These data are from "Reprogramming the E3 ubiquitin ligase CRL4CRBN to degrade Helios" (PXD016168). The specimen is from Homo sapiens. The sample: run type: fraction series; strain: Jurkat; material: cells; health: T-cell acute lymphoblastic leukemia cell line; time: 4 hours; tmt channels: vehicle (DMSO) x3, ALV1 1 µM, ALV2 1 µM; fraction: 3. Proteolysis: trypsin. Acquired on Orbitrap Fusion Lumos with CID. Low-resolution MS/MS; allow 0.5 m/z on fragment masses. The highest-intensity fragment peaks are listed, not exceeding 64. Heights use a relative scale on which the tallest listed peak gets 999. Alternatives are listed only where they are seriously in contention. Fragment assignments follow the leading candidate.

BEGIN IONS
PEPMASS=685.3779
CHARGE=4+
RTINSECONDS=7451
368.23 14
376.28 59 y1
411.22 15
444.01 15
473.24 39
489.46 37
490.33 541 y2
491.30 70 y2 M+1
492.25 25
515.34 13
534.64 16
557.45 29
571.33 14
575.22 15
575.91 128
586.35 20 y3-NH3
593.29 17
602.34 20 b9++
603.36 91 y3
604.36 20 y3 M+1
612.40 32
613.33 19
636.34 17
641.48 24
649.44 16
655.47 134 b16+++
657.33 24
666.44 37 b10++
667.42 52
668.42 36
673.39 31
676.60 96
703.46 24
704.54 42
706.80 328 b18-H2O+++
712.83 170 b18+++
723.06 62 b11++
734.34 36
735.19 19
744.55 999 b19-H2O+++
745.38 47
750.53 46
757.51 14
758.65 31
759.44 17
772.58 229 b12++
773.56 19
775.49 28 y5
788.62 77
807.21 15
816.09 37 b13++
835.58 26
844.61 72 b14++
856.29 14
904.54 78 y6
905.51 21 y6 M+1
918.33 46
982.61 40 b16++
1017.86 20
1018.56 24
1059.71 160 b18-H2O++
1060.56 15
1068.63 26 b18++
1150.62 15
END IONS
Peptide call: [TMT6plex]-HLAEHADTVQLVSGFEATINK[TMT6plex]
Posterior probability: 99%
Molecular formula: C116[13C]8H198N30[15N]2O37 | Theoretical neutral mass: 2737.4805 Da | Error: +0.7 ppm | Taxon: Homo sapiens | Order taken from the database: H1-V9, A17-T18